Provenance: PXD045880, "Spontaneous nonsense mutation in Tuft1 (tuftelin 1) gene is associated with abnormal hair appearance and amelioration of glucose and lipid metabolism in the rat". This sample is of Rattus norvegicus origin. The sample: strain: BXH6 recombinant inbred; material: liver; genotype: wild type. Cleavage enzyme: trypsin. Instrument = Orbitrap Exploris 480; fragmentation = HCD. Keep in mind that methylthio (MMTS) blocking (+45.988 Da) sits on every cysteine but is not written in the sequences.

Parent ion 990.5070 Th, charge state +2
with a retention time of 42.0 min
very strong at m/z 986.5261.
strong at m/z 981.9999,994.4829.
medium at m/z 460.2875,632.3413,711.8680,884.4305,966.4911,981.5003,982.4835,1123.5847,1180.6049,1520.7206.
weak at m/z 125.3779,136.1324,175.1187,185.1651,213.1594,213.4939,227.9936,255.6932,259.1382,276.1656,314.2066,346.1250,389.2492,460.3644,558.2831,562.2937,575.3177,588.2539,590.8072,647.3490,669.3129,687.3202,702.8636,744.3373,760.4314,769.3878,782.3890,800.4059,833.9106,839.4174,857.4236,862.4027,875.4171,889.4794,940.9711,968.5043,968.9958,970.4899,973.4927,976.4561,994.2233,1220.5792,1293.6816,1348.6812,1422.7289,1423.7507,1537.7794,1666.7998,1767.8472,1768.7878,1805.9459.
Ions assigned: 175.1187: y1 | 185.1651: a2 | 213.1594: b2 | 259.1382: y2-NH3 | 276.1656: y2 | 314.2066: b3 | 346.1250: internal TED | 389.2492: y3 | 460.2875: y4 | 558.2831: b5 | 562.2937: y10++ | 575.3177: y5 | 590.8072: y11++ | 632.3413: y6 | 647.3490: y12++ | 669.3129: b6-H2O | 687.3202: b6 | 702.8636: y13-H2O++ | 711.8680: y13++ | 760.4314: y7 | 769.3878: y14++ | 782.3890: b7-H2O | 800.4059: b7 | 833.9106: y15++ | 839.4174: b8-H2O | 857.4236: b8 | 875.4171: y16-H2O++ | 884.4305: y16++ | 889.4794: y8 | 940.9711: y17++ | 966.4911: a9 | 968.5043: y9-H2O | 981.5003: precursor-H2O++ | 981.9999: precursor-NH3++ | 986.5261: y9 | 994.4829: b9 | 1123.5847: y10 | 1180.6049: y11 | 1220.5792: b11 | 1293.6816: y12 | 1348.6812: b12 | 1422.7289: y13 | 1520.7206: b14 | 1666.7998: y15 | 1767.8472: y16
Assignment: VLTEDELGHPEKGDAITR, near certain, 99%
Formula: C84H138N24O31
Error: +1.7 ppm
Bonds covered: 17 of 17
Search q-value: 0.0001
Observed mass: 1978.999 Da
Order not fixed by the main ion series: none